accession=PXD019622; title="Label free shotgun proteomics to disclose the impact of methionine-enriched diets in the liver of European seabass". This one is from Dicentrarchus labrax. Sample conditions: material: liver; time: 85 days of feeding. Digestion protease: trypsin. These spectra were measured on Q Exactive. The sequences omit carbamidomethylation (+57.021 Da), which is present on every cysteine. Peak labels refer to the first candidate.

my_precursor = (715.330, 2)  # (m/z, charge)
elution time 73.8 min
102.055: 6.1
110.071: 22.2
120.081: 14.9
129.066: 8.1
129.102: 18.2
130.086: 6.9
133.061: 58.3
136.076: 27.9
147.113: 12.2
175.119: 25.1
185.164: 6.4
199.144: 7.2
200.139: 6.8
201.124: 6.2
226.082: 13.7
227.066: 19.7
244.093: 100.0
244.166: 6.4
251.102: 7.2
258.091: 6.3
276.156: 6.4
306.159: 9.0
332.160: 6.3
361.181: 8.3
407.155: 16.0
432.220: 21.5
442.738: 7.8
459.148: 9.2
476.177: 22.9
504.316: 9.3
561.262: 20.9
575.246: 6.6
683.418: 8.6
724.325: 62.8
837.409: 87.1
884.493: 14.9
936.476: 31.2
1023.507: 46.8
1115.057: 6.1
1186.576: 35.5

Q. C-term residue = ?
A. R, that is, arginine.

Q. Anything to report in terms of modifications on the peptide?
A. None.

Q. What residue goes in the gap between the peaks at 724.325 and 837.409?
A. Taking the difference yields 113.084, in agreement with leucine or isoleucine (L/I), residue mass 113.084.

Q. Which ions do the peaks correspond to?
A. 102.055 -> imm E, 129.066 -> internal-AG, 136.076 -> imm Y, 175.119 -> y1, 226.082 -> b2-H2O, 227.066 -> b2-NH3, 244.093 -> b2, 251.102 -> internal-YS, 361.181 -> y3, 407.155 -> b3, 432.220 -> y4, 476.177 -> b4-H2O, 561.262 -> y5, 575.246 -> b5-H2O, 724.325 -> y6, 837.409 -> y7, 936.476 -> y8, 1023.507 -> y9, 1186.576 -> y10

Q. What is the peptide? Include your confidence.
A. DQYSVIYEAGER
Assignment confidence: almost certain